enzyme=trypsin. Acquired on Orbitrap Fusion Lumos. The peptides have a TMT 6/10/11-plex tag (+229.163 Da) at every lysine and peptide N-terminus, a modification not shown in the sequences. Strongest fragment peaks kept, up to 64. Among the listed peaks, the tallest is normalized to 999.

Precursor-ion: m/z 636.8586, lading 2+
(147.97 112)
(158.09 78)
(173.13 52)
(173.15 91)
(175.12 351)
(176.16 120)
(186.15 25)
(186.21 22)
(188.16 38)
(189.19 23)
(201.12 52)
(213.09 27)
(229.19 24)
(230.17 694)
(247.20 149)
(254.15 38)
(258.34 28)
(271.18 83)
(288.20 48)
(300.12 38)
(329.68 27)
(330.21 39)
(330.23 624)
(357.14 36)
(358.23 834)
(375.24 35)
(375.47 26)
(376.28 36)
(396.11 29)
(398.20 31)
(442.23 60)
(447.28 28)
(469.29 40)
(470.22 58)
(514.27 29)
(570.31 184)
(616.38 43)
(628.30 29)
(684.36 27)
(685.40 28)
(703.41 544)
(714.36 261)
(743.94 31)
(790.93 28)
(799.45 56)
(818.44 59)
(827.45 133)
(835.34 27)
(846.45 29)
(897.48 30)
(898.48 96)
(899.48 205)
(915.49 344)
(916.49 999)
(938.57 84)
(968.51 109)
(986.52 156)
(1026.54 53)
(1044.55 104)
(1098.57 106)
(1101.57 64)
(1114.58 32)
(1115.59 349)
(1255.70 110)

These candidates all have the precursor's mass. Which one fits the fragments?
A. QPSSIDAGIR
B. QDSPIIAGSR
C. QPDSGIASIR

C, namely QPDSGIASIR. Ion matches (b and y): 5 for A, 4 for B and 12 for C.

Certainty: high
Peak labels: 158.09 = y(1)-NH3; 173.13 = int. SI-CO; 175.12 = y(1); 201.12 = int. SI; 213.09 = int. PD; 230.17 = intact tag; 271.18 = y(2)-NH3; 288.20 = y(2); 300.12 = int. PDS; 330.23 = a(1); 357.14 = int. PDSG; 358.23 = b(1); 375.24 = y(3); 470.22 = int. PDSGI; 570.31 = b(3); 616.38 = y(6); 685.40 = y(7)-H2O; 703.41 = y(7); 714.36 = b(5); 799.45 = a(6); 818.44 = y(8); 827.45 = b(6); 897.48 = y(9)-H2O; 898.48 = b(7); 915.49 = y(9)